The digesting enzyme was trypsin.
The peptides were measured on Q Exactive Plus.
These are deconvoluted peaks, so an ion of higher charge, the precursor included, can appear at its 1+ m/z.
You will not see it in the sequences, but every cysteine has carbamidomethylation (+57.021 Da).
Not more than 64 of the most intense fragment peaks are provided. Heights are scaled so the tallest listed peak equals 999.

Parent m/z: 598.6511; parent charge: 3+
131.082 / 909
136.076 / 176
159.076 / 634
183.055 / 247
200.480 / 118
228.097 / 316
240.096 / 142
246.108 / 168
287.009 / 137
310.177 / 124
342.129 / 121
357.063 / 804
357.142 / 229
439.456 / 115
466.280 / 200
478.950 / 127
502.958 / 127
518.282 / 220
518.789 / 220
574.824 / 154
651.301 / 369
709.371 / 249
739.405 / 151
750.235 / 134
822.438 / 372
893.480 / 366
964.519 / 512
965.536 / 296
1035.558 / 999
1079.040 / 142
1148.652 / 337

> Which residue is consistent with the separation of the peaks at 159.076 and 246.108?
The match is serine (S): gap 87.032, residue mass 87.032.

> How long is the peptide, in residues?
Its length is 17 residues.

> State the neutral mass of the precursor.
It comes to 1792.931 Da, via (m/z − 1.00728) × 3.

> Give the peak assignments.
m/z 466.28: y3 +YKR
m/z 709.37: y5 +QD
m/z 822.44: y6 +I
m/z 893.48: y7 +A
m/z 964.52: y8 +A
m/z 1035.56: y9 +A
m/z 518.28: y9^2
m/z 1148.65: y10 +L
m/z 574.82: y10^2
m/z 739.41: y13^2 +SEI
m/z 159.08: b2 +SA
m/z 246.11: b3 +S
m/z 228.10: b3-H2O
m/z 131.08: a2
m/z 136.08: immonium Y

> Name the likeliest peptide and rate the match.
SASASEILAAAIQDYKR (0.99)